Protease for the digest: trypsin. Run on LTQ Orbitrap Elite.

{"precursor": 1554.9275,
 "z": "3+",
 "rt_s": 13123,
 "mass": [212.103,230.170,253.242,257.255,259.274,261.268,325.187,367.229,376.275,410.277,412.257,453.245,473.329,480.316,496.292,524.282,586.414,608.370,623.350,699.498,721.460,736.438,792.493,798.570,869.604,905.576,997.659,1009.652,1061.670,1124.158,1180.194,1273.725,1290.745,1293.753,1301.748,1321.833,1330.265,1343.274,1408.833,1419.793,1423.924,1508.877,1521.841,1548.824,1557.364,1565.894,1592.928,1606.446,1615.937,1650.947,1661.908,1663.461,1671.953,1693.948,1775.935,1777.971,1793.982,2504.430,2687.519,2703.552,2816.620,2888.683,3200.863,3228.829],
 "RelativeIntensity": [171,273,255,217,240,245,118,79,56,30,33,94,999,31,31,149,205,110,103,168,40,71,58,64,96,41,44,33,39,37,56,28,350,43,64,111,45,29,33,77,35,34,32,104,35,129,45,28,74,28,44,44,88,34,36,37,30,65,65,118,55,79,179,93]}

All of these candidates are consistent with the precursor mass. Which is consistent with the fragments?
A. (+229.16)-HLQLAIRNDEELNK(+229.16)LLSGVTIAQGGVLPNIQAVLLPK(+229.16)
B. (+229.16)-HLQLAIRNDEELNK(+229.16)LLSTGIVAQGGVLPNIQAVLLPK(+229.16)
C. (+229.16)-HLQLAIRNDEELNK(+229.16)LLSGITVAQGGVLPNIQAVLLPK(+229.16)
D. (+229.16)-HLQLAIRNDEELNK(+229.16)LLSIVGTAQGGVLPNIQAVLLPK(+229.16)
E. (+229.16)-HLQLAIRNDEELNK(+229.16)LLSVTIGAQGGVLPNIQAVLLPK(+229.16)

Final answer: A, (+229.16)-HLQLAIRNDEELNK(+229.16)LLSGVTIAQGGVLPNIQAVLLPK(+229.16). Matched ions (b and y): 26 for A, 24 for B, 24 for C, 24 for D and 24 for E.

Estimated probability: 0.99
Annotated peaks: y1 +K(+229.16) 376.275, y2 +P 473.329, y3 +L 586.414, y4 +L 699.498, y5 +V 798.570, y6 +A 869.604, y7 +Q 997.659, y10 +PNI 1321.833, b1 +(+229.16)-H 367.229, b2 +L 480.316, b3 +Q 608.370, b4 +L 721.460, b5 +A 792.493, b6 +I 905.576, b7 +R 1061.670, b9 +ND 1290.745, b10 +E 1419.793, b11 +E 1548.824, b12 +L 1661.908, b13 +N 1775.935, b16++ +K(+229.16)LL 1180.194, b19++ +SGV 1301.748, b20 +T 2703.552, b21 +I 2816.620, b21++ 1408.833, b26 3228.829, b9-NH3 1273.725, b20-H2O++ 1343.274, b26-NH3++ 1606.446, a26 3200.863, internal PN 212.103, internal LPN 325.187, internal IQAV 412.257, internal PNIQ 453.245, internal PNIQA 524.282, internal PNIQAV 623.350, whole tag 230.170